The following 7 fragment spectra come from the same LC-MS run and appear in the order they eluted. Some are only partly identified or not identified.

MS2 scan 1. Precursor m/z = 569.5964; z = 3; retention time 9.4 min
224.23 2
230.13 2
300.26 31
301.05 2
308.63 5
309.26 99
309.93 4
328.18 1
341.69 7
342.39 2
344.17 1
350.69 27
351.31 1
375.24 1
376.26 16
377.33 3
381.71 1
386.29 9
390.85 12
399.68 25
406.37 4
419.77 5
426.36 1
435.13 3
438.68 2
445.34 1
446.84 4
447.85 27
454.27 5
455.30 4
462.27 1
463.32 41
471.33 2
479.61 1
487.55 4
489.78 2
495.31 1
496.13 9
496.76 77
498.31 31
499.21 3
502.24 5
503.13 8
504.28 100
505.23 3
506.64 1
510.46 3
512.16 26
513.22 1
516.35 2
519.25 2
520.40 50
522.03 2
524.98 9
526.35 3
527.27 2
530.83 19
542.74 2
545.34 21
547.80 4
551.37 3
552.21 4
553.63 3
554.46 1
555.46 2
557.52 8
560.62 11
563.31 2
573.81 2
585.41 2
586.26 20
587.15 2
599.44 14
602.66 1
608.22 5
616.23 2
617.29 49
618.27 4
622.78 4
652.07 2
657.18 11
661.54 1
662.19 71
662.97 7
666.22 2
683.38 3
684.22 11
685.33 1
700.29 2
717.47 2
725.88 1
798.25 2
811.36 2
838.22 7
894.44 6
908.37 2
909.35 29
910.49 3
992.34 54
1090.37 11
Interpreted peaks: {"376.26": "y1 +K[TMT6plex]", "463.32": "y2 +S", "520.40": "y3 +G", "617.29": "y4 +P", "309.26": "y4 2+", "399.68": "y5 2+ +T[Phospho]", "435.13": "y6 2+ +A", "512.16": "y8 2+ +PG", "503.13": "b3 +[TMT6plex]-GSE", "684.22": "b4 +T[Phospho]", "838.22": "b6 +PG", "419.77": "b6 2+", "909.35": "b7 +A", "1090.37": "b8 +T[Phospho]", "622.78": "b10 2+ +PG", "502.24": "y3-H2O", "350.69": "y5-H3PO4 2+", "386.29": "y6-H3PO4 2+", "586.26": "b4-H3PO4", "683.38": "b5-H3PO4", "811.36": "b7-H3PO4", "406.37": "b7-H3PO4 2+", "992.34": "b8-H3PO4", "496.76": "b8-H3PO4 2+", "545.34": "b9-H3PO4 2+", "573.81": "b10-H3PO4 2+", "657.18": "b11-H2O 2+", "377.33": "y1 isotope", "587.15": "b4-H3PO4 isotope", "685.33": "b4 isotope", "910.49": "b7 isotope"}
Best match: [TMT6plex]-GSET[Phospho]PGAT[Phospho]PGSK[TMT6plex]
Estimated confidence: 0.95

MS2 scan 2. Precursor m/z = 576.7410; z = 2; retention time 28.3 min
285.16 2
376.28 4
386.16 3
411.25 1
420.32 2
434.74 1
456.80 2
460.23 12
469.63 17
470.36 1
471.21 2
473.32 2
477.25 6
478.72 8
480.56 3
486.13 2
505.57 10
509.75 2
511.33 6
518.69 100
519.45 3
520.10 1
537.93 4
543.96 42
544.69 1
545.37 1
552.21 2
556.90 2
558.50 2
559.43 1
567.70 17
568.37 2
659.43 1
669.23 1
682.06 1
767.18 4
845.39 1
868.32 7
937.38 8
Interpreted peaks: {"285.16": "y2 +S[Phospho]V", "386.16": "y3 +T", "471.21": "b2 +[TMT6plex]-LQ", "767.18": "b4 +S[Phospho]E", "868.32": "b5 +T", "669.23": "b4-H3PO4", "937.38": "b6-H3PO4", "567.70": "parent-H2O 2+"}
Best match: [TMT6plex]-LQS[Phospho]ETS[Phospho]V
Estimated confidence: 0.85
Other candidates: something unlisted (0.15)

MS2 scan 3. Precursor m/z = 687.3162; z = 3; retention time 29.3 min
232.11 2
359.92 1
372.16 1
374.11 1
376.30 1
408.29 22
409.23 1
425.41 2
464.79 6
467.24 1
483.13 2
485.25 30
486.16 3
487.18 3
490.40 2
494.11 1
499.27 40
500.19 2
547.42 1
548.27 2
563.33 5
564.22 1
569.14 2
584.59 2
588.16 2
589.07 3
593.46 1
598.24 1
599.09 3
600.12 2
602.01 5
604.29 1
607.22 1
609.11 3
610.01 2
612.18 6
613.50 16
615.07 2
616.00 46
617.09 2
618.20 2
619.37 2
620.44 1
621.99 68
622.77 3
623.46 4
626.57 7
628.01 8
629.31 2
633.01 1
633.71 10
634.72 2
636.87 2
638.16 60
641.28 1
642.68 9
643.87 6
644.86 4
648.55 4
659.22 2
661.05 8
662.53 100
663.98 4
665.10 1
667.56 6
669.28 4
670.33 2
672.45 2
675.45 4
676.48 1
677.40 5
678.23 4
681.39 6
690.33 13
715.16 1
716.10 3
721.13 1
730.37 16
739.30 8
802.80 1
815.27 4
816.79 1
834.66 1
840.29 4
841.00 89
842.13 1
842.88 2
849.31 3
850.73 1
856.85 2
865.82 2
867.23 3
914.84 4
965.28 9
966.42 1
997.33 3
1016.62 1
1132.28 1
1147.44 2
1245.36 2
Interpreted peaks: {"739.30": "y7", "965.28": "y9 +PE", "623.46": "y11 2+ +IS[Phospho]", "815.27": "b5", "408.29": "b5 2+", "464.79": "b6 2+ +I", "661.05": "b9 2+ +S[Phospho]PE", "914.84": "b14 2+", "1147.44": "y11-H3PO4", "499.27": "b7-H3PO4 2+", "612.18": "b9-H3PO4 2+", "485.25": "y5 or b2", "966.42": "y9 isotope"}
Best match: [TMT6plex]-RVTNDIS[Phospho]PESS[Phospho]PGVGR
Estimated confidence: 0.90
Other candidates: [TMT6plex]-RVTNDIS[Phospho]PES[Phospho]SPGVGR (0.05)

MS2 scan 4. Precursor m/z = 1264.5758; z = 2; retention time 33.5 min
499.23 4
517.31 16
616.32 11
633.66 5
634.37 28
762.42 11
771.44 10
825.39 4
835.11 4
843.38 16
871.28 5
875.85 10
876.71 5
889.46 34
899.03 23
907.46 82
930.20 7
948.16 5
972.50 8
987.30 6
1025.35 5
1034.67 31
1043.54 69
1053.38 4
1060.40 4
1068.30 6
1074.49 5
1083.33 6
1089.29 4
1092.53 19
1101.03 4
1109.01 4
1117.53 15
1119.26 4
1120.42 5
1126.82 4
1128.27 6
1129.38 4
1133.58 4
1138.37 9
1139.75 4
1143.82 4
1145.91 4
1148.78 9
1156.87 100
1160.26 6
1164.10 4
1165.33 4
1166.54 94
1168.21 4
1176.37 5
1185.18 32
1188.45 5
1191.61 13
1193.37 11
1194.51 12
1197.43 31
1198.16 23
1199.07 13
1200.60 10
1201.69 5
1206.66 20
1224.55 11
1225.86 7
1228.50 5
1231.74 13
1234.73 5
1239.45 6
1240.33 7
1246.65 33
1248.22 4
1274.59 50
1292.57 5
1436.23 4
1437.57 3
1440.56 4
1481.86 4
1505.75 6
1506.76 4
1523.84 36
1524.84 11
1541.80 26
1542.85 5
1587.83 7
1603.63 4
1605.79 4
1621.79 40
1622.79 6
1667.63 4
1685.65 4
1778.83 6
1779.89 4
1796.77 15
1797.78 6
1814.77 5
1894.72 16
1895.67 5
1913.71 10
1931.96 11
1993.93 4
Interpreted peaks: {"517.31": "y5", "972.50": "y9", "1156.87": "y11 +PS", "1621.79": "y15", "634.37": "b4", "907.46": "b7 +SAD", "1120.42": "b9 +GR", "1191.61": "b10 +A", "1685.65": "b14", "499.23": "y5-H2O", "1523.84": "y15-H3PO4", "762.42": "y15-H3PO4 2+", "899.03": "y18-H3PO4 2+", "1043.54": "y21-H3PO4 2+", "889.46": "b7-H2O", "1274.59": "b11-H3PO4", "1587.83": "b14-H3PO4", "1667.63": "b14-H2O", "1814.77": "b16-H3PO4", "1993.93": "b17-H2O", "616.32": "b4-H2O or y6", "843.38": "y8 or b14 2+", "1092.53": "a9 or y21 2+", "1894.72": "y18 or b16-H2O", "1524.84": "y15-H3PO4 isotope", "1622.79": "y15 isotope"}
Best match: [TMT6plex]-DSSDSADGRAT[Phospho]PSENLVPSSAR
Estimated confidence: 0.90
Other candidates: [TMT6plex]-DSSDSADGRATPS[Phospho]ENLVPSSAR (0.05)

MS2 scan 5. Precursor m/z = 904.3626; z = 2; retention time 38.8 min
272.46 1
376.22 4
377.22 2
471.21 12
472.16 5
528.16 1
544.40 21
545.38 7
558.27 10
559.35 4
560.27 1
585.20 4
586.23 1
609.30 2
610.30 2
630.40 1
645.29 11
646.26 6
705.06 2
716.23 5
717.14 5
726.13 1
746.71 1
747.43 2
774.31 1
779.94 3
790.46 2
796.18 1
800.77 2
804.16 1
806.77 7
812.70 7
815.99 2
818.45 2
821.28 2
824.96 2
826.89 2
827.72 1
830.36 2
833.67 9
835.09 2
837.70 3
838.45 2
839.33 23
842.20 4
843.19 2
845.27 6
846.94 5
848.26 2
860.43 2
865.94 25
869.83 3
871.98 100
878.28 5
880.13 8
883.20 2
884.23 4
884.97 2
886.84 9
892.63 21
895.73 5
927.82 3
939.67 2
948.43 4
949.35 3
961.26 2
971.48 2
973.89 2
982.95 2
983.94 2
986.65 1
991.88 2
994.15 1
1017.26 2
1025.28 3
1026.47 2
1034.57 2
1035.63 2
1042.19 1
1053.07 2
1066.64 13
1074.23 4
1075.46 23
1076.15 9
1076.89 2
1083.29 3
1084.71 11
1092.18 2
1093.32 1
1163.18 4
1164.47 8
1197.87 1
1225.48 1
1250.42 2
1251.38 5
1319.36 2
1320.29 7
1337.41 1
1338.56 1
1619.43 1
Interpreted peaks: {"471.21": "y4", "558.27": "y5 +S", "645.29": "y6 +S", "716.23": "y7 +A", "948.43": "y9 +TM", "860.43": "b7", "961.26": "b8 +T", "1163.18": "b10 +MA", "830.36": "y8-NH3", "1164.47": "y11-H3PO4", "842.20": "b7-H2O", "1074.23": "b9-H2O", "839.33": "y15-H2O 2+ or y15-NH3 2+", "559.35": "y5 isotope", "646.26": "y6 isotope", "843.19": "b7-H2O isotope"}
Best match: [Acetyl]-AESSES[Phospho]FTMASSPAQR
Estimated confidence: 0.50
Other candidates: [Acetyl]-AES[Phospho]SESFTMASSPAQR (0.25); [Acetyl]-AESS[Phospho]ESFTMASSPAQR (0.25)

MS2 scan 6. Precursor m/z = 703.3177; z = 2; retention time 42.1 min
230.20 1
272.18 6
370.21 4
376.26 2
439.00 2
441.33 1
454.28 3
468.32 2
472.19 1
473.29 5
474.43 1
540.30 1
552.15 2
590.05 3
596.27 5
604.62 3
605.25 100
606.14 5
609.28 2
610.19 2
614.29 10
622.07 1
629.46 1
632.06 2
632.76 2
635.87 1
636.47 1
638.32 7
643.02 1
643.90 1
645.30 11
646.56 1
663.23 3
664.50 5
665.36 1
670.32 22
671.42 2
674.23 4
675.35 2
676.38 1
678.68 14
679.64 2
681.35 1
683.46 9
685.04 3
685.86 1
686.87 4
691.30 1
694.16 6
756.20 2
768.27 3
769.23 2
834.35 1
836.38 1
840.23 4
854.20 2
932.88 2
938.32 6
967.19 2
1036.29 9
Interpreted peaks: {"272.18": "y2 +PR", "768.27": "y6", "938.32": "y8 +AV", "638.32": "b4", "854.20": "b6 +SE", "454.28": "y4-H3PO4", "663.23": "y5-H2O", "670.32": "y6-H3PO4", "370.21": "b2-H3PO4", "441.33": "b3-H3PO4", "540.30": "b4-H3PO4", "1036.29": "b8-H3PO4", "610.19": "a4", "671.42": "y6-H3PO4 isotope"}
Best match: [TMT6plex]-AS[Phospho]AVSELS[Phospho]PR
Estimated confidence: 0.99

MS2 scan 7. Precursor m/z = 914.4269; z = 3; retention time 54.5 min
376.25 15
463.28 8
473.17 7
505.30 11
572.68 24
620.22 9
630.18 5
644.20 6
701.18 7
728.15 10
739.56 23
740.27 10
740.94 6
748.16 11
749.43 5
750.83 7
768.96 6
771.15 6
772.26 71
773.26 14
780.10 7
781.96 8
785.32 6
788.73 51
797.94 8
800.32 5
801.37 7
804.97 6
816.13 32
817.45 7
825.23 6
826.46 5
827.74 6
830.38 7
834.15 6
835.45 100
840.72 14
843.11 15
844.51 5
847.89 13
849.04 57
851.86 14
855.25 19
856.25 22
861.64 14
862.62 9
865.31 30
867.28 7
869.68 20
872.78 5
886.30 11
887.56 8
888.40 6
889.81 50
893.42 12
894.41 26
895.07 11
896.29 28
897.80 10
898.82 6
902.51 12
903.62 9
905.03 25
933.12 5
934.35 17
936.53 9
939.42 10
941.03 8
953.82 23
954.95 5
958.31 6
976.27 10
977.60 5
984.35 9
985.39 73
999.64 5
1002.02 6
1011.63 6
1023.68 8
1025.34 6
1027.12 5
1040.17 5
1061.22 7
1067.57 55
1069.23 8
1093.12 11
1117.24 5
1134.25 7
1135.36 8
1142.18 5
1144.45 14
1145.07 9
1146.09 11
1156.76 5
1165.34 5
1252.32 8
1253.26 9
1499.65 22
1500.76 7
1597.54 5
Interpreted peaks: {"376.25": "y1 +K[TMT6plex]", "505.30": "y2 +E", "620.22": "y3 +D", "748.16": "y4 +Q", "835.45": "y5 +S", "934.35": "y6 +V", "1144.45": "y8 +PL", "572.68": "y8 2+", "740.27": "y11 2+ +PGT[Phospho]", "788.73": "y12 2+ +P", "985.39": "y15 2+ +PDT[Phospho]", "1093.12": "y17 2+ +SQ", "644.20": "b4", "772.26": "b5 +Q", "984.35": "b7 +PD", "1165.34": "b8 +T[Phospho]", "1597.54": "b12", "847.89": "b13 2+ +P", "953.82": "b15 2+ +LV", "830.38": "y13-H3PO4 2+", "1067.57": "b8-H3PO4", "1499.65": "b12-H3PO4", "855.25": "b14-H3PO4 2+", "905.03": "b15-H3PO4 2+", "773.26": "b5 isotope", "1500.76": "b12-H3PO4 isotope"}
Best match: [TMT6plex]-TPESQPDT[Phospho]PPGT[Phospho]PLVSQDEK[TMT6plex]
Estimated confidence: 0.98

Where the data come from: The sample was taken from Homo sapiens. Recorded for this sample: strain: HEK293T; material: cells; extract: phosphopeptide enrichment (Fe-NTA); fraction: 2. The proteins were cleaved with trypsin. Run on Orbitrap Fusion Lumos, fragmented with CID. MS2 resolution: low (0.5 m/z tolerance).